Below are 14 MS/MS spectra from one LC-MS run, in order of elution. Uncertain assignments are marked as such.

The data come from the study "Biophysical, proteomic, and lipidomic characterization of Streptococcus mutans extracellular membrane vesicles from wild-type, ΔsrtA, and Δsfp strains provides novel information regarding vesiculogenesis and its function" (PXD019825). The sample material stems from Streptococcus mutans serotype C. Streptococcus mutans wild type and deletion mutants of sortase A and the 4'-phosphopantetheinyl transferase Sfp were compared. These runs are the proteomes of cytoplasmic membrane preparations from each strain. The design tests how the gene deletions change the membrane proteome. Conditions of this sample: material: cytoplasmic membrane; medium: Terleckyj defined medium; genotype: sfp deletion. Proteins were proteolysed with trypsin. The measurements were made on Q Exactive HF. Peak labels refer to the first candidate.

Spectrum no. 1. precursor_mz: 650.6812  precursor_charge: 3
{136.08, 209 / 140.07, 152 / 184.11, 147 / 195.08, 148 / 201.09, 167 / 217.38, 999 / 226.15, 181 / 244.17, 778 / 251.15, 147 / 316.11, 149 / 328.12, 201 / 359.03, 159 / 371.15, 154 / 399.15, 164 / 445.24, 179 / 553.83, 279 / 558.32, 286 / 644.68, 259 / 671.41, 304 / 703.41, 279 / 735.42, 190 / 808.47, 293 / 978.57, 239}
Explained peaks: 244.17 = y2 +PK, 445.24 = y4 +SN, 558.32 = y5 +I, 671.41 = y6 +I, 808.47 = y7 +H, 978.57 = y9 +GI, 553.83 = y10^2+ +K, 703.41 = y13^2+ +LAD, 226.15 = y2-18, 328.12 = b3-17, 399.15 = b4-17, 644.68 = precursor-18^3+, 201.09 = int. AE, 251.15 = int. IH, 316.11 = int. DAE
Candidate: QTDAELADKGIHIISNPK (highly likely, 90%)

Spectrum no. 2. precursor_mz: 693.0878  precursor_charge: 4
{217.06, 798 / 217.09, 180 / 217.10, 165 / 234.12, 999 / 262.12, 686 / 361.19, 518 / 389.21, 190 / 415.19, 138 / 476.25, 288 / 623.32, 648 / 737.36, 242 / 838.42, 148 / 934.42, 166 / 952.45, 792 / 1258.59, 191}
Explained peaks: 389.21 = y4, 476.25 = y5 +S, 623.32 = y6 +F, 737.36 = y7 +N, 838.42 = y8 +T, 952.45 = y10 +GG, 262.12 = b2 +NF, 361.19 = b3 +V, 934.42 = y10-18, 234.12 = a2
Candidate: NFVEEKEKGLDTEVAQGGTNFSGGQK (highly likely, 90%)

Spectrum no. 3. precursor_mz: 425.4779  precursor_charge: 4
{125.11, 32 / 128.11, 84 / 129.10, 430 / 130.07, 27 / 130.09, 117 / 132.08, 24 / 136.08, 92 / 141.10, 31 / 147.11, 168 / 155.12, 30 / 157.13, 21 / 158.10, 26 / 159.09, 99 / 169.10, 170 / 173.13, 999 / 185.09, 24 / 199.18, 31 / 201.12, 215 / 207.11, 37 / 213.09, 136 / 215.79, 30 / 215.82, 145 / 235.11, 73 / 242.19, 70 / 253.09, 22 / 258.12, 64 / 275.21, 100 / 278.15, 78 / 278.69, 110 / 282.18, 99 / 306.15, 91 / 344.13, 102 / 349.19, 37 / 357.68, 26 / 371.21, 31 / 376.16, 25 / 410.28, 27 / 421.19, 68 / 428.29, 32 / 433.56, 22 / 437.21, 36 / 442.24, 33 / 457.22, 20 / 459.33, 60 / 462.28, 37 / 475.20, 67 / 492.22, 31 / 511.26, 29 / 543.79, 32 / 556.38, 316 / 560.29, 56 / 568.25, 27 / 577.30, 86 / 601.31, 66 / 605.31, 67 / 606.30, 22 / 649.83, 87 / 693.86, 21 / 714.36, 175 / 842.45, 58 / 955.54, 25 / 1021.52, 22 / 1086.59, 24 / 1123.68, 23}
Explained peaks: 147.11 = y1 +K, 278.15 = y2 +M, 349.19 = y3 +A, 462.28 = y4 +I, 577.30 = y5 +D, 714.36 = y6 +H, 357.68 = y6^2+, 842.45 = y7 +K, 955.54 = y8 +L, 1086.59 = y9 +M, 543.79 = y9^2+, 601.31 = y10^2+ +D, 649.83 = y11^2+ +P, 433.56 = y11^3+, 201.12 = b2 +SL, 129.10 = y1-18, 130.09 = y1-17, 173.13 = a2, 185.09 = int. SP, 213.09 = int. PD, 242.19 = int. LK, 253.09 = int. HD, 344.13 = int. PDM, 437.21 = int. HDIA
Candidate: SLLSPDMLKHDIAMK (almost certain, 99%)

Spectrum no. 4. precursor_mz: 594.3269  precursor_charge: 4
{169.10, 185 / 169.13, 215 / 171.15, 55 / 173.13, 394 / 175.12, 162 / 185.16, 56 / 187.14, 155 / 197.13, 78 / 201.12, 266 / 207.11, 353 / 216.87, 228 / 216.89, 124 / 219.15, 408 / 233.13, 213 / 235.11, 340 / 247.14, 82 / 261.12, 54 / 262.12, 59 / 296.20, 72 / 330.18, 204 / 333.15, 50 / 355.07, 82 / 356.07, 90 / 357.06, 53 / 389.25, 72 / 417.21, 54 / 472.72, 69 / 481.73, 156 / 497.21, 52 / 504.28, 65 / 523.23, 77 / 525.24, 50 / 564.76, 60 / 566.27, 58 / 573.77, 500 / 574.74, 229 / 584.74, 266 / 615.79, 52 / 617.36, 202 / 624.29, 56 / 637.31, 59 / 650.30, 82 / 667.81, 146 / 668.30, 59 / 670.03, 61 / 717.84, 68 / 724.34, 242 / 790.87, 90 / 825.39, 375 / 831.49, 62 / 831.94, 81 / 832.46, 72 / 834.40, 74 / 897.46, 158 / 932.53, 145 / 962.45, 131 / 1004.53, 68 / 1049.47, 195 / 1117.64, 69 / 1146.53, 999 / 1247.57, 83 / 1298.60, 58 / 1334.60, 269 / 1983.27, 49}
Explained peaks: 175.12 = y1 +R, 389.25 = y3 +TL, 504.28 = y4 +D, 617.36 = y5 +L, 831.49 = y7 +TL, 932.53 = y8 +T, 1117.64 = y10 +GK, 831.94 = y15^2+, 897.46 = y16^2+ +M, 1004.53 = y18^2+ +TI, 670.03 = y18^3+, 169.10 = b2 +AP
Candidate: APVVTIMGHVDHGKTTLLDTLR (highly likely, 90%)
Apparently also in the isolation window: ISFVSTPSHTSFWER [z=3] - 201.12 = b2, 637.31 = y4, 724.34 = y5, 825.39 = y6, 962.45 = y7, 1146.53 = y9, 1247.57 = y10, 1334.60 = y11

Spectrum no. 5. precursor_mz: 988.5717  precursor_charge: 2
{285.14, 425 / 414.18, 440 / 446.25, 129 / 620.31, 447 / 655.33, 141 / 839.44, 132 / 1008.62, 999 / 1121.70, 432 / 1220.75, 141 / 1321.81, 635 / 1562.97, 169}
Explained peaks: 1008.62 = y10, 1121.70 = y11 +I, 1220.75 = y12 +V, 1321.81 = y13 +T, 1562.97 = y16 +AGI, 285.14 = b2 +FH, 414.18 = b3 +E, 655.33 = b6 +AGI
Candidate: FHEAGITVIPVVPSVALAR (highly likely, 90%)

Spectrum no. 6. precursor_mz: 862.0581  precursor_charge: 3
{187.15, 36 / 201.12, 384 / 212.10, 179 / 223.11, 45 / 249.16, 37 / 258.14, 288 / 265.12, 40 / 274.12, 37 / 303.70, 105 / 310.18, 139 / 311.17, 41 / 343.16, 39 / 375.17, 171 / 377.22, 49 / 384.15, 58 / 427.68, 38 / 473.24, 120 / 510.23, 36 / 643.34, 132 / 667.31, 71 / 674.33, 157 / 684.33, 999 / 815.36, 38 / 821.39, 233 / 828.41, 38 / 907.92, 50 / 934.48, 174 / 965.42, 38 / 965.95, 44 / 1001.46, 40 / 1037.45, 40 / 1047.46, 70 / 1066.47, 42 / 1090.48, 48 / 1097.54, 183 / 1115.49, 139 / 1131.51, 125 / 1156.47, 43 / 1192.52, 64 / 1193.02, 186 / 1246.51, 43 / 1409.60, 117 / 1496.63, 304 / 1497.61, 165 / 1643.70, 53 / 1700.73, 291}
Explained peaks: 310.18 = y2 +YK, 473.24 = y3 +Y, 684.33 = y5 +PN, 1001.46 = y8 +TTD, 1115.49 = y9 +N, 907.92 = y14^2+, 965.42 = y15^2+ +D, 1090.48 = y17^2+ +SY, 1192.52 = y19^2+ +GF, 201.12 = b2 +SL, 258.14 = b3 +G, 667.31 = y5-17, 1047.46 = b18-18^2+, 212.10 = int. PN, 375.17 = int. PNY
Candidate: SLGFSYDWDREINTTDPNYYK (almost certain, 99%)

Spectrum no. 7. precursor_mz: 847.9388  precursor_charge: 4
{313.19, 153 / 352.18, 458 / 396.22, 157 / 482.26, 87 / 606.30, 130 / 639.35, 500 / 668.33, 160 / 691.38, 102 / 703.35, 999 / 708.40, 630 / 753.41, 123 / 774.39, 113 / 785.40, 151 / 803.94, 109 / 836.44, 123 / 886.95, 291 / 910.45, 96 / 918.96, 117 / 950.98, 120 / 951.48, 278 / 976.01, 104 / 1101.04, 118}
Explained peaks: 606.30 = y5, 703.35 = y6 +P, 352.18 = y6^2+, 774.39 = y7 +A, 785.40 = y15^2+, 950.98 = y18^2+ +ETT, 313.19 = b3 +VVN, 708.40 = b7, 639.35 = y6-64, 753.41 = y15-64^2+, 691.38 = b7-17, 396.22 = int. PLGQ
Candidate: VVNPLGQPVDGLGEIETTATRPVEAAAPGVM(+15.99)QR (about even, 60%)

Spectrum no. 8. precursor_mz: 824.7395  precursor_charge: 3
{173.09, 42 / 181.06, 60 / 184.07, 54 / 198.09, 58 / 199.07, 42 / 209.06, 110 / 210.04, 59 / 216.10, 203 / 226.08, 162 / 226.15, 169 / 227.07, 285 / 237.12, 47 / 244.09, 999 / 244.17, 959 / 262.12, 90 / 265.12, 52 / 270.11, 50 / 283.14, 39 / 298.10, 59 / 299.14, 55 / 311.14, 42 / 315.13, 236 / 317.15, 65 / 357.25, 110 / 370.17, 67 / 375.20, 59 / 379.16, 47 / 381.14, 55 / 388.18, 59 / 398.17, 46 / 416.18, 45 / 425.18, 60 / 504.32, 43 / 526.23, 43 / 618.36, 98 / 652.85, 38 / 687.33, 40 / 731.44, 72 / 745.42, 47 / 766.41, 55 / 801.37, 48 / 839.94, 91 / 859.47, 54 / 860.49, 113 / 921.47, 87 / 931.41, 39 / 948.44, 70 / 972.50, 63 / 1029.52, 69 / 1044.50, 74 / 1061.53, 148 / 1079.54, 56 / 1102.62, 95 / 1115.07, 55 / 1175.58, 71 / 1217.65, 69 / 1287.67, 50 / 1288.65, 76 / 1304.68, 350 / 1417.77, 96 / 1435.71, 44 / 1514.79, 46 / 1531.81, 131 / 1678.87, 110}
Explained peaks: 244.17 = y2 +PK, 357.25 = y3 +L, 504.32 = y4 +F, 618.36 = y5 +N, 731.44 = y6 +I, 860.49 = y7 +E, 1102.62 = y9 +NK, 1217.65 = y10 +D, 1304.68 = y11 +S, 652.85 = y11^2+, 1417.77 = y12 +I, 1531.81 = y13 +N, 766.41 = y13^2+, 1678.87 = y14 +F, 839.94 = y14^2+, 921.47 = y15^2+ +Y, 1079.54 = y18^2+ +TNT, 1115.07 = y19^2+ +A, 244.09 = b2 +DQ, 315.13 = b3 +A, 416.18 = b4 +T, 226.15 = y2-18, 1287.67 = y11-17, 1514.79 = y13-17, 226.08 = b2-18, 227.07 = b2-17, 298.10 = b3-17, 398.17 = b4-18, 216.10 = a2, 388.18 = a4, 173.09 = int. AT, 237.12 = int. TY-28, 262.12 = int. FN, 265.12 = int. TY, 283.14 = int. YF-28, 299.14 = int. TNT-18, 311.14 = int. YF, 317.15 = int. TNT, 375.20 = int. FNI, 379.16 = int. NTY, 425.18 = int. YFN, 526.23 = int. NTYF
Candidate: DQATNTYFNISDNKEINFLPK (almost certain, 99%)

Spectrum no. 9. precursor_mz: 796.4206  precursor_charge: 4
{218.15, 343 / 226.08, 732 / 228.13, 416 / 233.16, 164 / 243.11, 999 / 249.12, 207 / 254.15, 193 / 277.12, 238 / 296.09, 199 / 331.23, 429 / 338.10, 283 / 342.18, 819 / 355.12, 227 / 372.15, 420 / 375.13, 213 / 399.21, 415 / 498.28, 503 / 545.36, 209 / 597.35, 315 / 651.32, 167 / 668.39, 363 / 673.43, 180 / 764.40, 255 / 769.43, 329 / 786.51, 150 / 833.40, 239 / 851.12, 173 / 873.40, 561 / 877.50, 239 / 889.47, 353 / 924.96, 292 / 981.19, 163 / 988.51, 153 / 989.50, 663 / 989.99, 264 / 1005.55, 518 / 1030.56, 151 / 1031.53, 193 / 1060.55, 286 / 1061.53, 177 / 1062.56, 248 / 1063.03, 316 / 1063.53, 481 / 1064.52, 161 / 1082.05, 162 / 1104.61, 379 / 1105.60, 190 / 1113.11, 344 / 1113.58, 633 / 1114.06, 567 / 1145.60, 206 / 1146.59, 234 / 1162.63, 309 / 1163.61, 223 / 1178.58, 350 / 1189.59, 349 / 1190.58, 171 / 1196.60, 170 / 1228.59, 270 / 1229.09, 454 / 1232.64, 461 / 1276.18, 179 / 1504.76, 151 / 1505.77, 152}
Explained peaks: 218.15 = y2 +AK, 331.23 = y3 +L, 545.36 = y5 +TI, 673.43 = y6 +Q, 786.51 = y7 +I, 1030.56 = y9 +ED, 1145.60 = y10 +D, 1232.64 = y11 +S, 1504.76 = y14 +SGK, 1062.56 = y19^2+, 1113.11 = y20^2+ +T, 1162.63 = y21^2+ +V, 1276.18 = y23^2+ +NI, 851.12 = y23^3+, 243.11 = b2 +NQ, 372.15 = b3 +E, 1196.60 = b10, 226.08 = b2-17, 355.12 = b3-17, 1178.58 = b10-18, 1190.58 = b21-17^2+, 1505.77 = y14 13C
Candidate: NQEFINIVTHQLLQSGKSDEDIQTILAK (almost certain, 99%)
Apparently also in the isolation window: VNQIGTLTETFEAIEM(+15.99)AKEAGYTAVVSHR [z=4] - 342.18 = b3, 399.21 = y3, 498.28 = y4, 597.35 = y5, 668.39 = y6, 769.43 = y7, 1060.55 = y10, 1189.59 = y11

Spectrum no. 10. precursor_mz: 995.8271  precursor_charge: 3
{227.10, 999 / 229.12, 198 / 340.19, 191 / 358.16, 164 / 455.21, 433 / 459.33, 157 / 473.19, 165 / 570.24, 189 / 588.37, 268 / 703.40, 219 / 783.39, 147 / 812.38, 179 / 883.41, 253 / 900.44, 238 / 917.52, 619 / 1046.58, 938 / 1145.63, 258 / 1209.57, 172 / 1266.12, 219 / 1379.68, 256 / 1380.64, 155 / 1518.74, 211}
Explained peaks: 459.33 = y4, 588.37 = y5 +E, 703.40 = y6 +D, 917.52 = y8 +TL, 1046.58 = y9 +E, 1145.63 = y10 +V, 1518.74 = y13 +DEE, 1266.12 = y22^2+, 229.12 = b2 +EV, 455.21 = b4 +PE, 227.10 = int. PE, 340.19 = int. PEL, 358.16 = int. ELD, 473.19 = int. ELDD, 570.24 = int. PELDD
Candidate: EVPELDDELAKDIDEEVETLDELKAK (highly likely, 90%)

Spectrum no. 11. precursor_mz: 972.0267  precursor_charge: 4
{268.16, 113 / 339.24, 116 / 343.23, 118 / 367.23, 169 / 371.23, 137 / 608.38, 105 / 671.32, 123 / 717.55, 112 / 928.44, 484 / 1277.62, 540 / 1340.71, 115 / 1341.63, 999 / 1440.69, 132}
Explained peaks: 928.44 = y8, 1341.63 = y12, 671.32 = y12^2+, 1440.69 = y13 +V, 371.23 = b4, 1277.62 = y12-64, 343.23 = a4, 268.16 = int. PLG, 367.23 = int. PLGV
Candidate: TVGIIGEDKVAGSIEIAAPLGVLAGIVPTTNPTSTTM(+15.99)FK (about even, 60%)

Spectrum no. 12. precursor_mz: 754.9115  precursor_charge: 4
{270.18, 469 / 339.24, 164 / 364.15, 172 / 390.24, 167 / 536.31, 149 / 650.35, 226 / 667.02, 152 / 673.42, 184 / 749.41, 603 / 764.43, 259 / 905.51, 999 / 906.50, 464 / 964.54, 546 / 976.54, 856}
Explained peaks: 536.31 = y4, 650.35 = y5 +N, 749.41 = y6 +V, 905.51 = y8 +GV, 976.54 = y9 +A, 270.18 = b5^2+, 964.54 = b10, 339.24 = int. PLK, 364.15 = int. TFD
Candidate: ISPLKPAADAITFDTTGIDIAGVVNFIEK (highly likely, 90%)

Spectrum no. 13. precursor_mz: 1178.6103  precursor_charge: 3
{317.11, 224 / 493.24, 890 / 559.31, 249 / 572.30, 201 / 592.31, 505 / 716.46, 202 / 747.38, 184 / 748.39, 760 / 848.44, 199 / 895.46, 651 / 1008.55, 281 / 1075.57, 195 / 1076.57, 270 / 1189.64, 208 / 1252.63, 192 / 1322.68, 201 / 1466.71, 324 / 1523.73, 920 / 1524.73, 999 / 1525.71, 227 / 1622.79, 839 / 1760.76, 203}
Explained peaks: 493.24 = y5, 592.31 = y6 +V, 748.39 = y8 +GV, 895.46 = y9 +F, 1008.55 = y10 +I, 1322.68 = y13 +ANE, 1466.71 = y15 +GS, 1523.73 = y16 +G, 1622.79 = y17 +V, 572.30 = b5, 317.11 = int. SND, 1524.73 = y16 13C
Candidate: INTKDGQIELSNDVIATVVGGSANEIFGVVGMASK (highly likely, 90%)

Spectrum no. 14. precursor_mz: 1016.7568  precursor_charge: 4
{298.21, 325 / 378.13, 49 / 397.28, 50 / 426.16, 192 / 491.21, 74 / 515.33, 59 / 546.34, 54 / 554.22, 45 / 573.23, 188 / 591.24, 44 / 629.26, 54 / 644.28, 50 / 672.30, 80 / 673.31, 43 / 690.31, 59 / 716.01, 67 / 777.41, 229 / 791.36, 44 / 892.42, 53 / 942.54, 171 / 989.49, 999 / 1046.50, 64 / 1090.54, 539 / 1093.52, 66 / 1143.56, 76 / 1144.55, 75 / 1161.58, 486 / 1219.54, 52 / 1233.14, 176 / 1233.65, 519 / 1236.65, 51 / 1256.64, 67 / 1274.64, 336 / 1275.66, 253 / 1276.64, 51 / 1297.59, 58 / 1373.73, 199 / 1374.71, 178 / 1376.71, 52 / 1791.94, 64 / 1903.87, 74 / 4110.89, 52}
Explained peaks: 515.33 = y5, 777.41 = y7 +MM, 892.42 = y8 +D, 989.49 = y9 +P, 1090.54 = y10 +T, 1161.58 = y11 +A, 1274.64 = y12 +I, 1373.73 = y13 +V, 591.24 = b6, 690.31 = b7 +V, 1143.56 = y11-18, 1144.55 = y11-17, 1256.64 = y12-18, 426.16 = b5-18, 573.23 = b6-18, 672.30 = b7-18, 378.13 = int. DFD, 491.21 = int. LDFD
Candidate: EAGADFVGEDDLVQKINGGWLDFDVVIATPDMMAIVGR (highly likely, 90%)